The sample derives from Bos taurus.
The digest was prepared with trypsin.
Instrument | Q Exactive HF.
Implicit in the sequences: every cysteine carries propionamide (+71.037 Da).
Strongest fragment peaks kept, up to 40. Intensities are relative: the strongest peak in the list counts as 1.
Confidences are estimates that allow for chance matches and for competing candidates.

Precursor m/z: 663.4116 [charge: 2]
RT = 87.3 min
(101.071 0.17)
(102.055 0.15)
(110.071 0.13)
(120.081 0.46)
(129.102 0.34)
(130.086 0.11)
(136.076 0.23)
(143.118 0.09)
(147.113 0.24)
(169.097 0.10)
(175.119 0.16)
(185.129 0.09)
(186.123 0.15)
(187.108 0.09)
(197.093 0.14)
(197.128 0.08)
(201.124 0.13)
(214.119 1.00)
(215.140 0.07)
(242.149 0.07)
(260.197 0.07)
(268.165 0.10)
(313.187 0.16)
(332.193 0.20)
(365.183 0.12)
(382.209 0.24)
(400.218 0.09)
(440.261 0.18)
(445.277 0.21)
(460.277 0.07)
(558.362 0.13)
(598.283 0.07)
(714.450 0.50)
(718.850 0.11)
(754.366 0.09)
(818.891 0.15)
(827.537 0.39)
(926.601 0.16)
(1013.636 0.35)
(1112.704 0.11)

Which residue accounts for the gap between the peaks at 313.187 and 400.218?
The residue mass of serine (S) is 87.032, which matches the gap of 87.031.

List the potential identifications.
{"VNVSVLGVLLGQK": "99%"}

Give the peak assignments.
- 147.113: y1 +K
- 332.193: y3 +GQ
- 445.277: y4 +L
- 558.362: y5 +L
- 714.450: y7 +GV
- 827.537: y8 +L
- 926.601: y9 +V
- 1013.636: y10 +S
- 1112.704: y11 +V
- 214.119: b2 +VN
- 313.187: b3 +V
- 400.218: b4 +S
- 129.102: y1-H2O
- 130.086: y1-NH3
- 197.093: b2-NH3
- 382.209: b4-H2O
- 186.123: a2
- 169.097: int(VS-H2O)
- 187.108: int(VS)
- 101.071: immonium Q